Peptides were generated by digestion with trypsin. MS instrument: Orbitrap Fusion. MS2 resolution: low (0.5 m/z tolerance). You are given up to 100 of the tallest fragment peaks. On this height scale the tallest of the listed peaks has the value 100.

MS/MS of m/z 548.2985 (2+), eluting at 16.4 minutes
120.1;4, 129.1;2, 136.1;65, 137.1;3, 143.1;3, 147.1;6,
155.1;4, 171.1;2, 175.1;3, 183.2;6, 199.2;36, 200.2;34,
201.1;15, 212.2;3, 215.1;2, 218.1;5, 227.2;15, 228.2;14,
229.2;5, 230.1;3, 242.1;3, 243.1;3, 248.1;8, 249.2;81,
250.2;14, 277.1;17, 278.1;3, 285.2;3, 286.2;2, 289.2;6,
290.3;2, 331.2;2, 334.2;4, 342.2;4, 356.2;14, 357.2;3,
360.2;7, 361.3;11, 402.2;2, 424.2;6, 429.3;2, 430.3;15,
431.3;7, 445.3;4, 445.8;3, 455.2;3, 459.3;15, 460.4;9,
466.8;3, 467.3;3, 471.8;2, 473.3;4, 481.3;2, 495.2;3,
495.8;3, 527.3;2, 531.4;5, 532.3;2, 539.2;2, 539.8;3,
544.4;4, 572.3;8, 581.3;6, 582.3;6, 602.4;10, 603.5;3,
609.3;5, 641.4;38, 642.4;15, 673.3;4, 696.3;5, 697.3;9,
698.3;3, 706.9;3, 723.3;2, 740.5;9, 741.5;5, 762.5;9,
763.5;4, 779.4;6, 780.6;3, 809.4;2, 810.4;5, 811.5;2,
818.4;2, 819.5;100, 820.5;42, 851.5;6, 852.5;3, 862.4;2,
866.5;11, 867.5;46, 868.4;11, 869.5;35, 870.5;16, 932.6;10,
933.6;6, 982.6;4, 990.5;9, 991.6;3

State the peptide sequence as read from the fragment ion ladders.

Precursor m/z 548.2985 at 2+ works out to 1094.582 Da neutral mass.

y ladder from the C-terminus, baseline water + proton = 19.018:
y1 147.1: +128.1 = K/Q
y2 248.1: +101.0 = T
y3 361.3: +113.2 = L/I
y4 460.4: +99.1 = V
y5 531.4: +71.0 = A
y6 602.4: +71.0 = A
y7 762.5: +160.1 = C(+57.02)
y8 819.5: +57.0 = G
y9 932.6: +113.1 = L/I
MH+ - last y ion: 163.0 = Y

Series: b; read from: N-terminus; start: a proton (1.007):
b2 277.1: +276.1 = a gap that may be E + F, or E + M(+15.99), or L/I + Y (this step gives no order)
b3 334.2: +57.1 = G

Matched peptide: YLGC[+57.0215]AAVITK. Calculated mass: 1094.579 Da. The masses do not tell L from I or K from Q, so that choice is not read from the ladders.

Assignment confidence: very high
Fragment matches:
y1-H2O 129.1
y1 147.1
y2 248.1
a2 249.2
b2 277.1
b3 334.2
y3 361.3
y4 460.4
y5 531.4
y5 M+1 532.3
y6 602.4
y6 M+1 603.5
y7 762.5
y7 M+1 763.5
y8 819.5
y8 M+1 820.5
y9 932.6
y9 M+1 933.6